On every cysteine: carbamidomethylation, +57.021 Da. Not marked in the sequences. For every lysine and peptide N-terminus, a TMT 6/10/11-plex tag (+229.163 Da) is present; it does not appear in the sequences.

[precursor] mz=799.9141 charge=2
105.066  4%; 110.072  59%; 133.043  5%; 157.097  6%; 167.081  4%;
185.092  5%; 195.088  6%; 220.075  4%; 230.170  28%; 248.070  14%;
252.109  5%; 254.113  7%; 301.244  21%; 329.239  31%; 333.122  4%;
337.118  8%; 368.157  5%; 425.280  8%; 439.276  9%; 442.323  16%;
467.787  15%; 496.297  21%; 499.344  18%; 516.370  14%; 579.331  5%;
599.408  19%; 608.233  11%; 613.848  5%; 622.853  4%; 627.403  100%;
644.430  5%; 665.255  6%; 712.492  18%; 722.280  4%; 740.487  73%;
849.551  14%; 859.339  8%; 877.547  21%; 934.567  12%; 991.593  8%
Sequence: VLGQLHGGPSSCSA (confident, 99%)
Molecular formula: C64[13C]4H112N19[15N]O22S
Calculated mass: 1597.8085 Da
Intensity explained: 90%
Bond coverage: 9 of 13
Specificity: one end was not made by the enzyme
Matched peaks: immonium H 110.07; immonium C(cam) 133.04; internal PS-CO 157.10; internal PS-H2O 167.08; internal PS 185.09; internal HG 195.09; internal SC-CO 220.08; whole tag 230.17; internal SC 248.07; internal HGG 252.11; a1 301.24; b1 329.24; y3 337.12; b2 442.32; b7^2 467.79; b8^2 496.30; b3 499.34; b10-H2O^2 579.33; a4 599.41; y6 608.23; b11-H2O^2 622.85; b4 627.40; y7 665.26; a5 712.49; y8 722.28; b5 740.49; a6 849.55; y9 859.34; b6 877.55; b7 934.57; b8 991.59

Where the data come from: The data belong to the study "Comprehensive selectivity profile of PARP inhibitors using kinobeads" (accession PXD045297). Derived from Homo sapiens. The protease here was trypsin.